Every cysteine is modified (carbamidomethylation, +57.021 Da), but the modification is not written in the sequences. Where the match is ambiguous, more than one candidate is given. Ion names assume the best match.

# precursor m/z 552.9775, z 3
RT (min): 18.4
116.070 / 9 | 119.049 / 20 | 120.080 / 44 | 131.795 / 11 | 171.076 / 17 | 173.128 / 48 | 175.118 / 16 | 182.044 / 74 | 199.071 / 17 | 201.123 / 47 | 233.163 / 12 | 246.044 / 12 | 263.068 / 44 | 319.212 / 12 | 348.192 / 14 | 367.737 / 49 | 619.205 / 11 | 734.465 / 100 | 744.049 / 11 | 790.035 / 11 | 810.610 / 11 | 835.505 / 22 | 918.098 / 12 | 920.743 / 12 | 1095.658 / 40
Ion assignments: 120.080 [F immonium], 173.128 [int VT-CO], 175.118 [y1], 199.071 [b2-CH4SO], 201.123 [int VT], 263.068 [b2], 319.212 [y5^2], 348.192 [int TVF], 367.737 [y6^2], 734.465 [y6], 835.505 [y7], 1095.658 [y9]
ID: DM[Oxidation]VTVFLTPHIVLR
Match probability: 90%
Molecular formula: C76H125N19O20S | Matched intensity: 67% | Backbone bonds with an ion: 6 of 13 | Protein: J domain-containing protein (dnajc13, Q54LZ3) | Protein positions: 1933-1946 | Neutral mass: 1655.911 Da

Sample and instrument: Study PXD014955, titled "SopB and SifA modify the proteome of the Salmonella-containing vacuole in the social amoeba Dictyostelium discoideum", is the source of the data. Organisms in this study: Dictyostelium discoideum and Salmonella enterica subsp. enterica serovar Typhimurium str. 14028S. Sample conditions: fraction: gel slice 1. Peptides were produced with trypsin as the protease. Instrument: Q Exactive, HCD.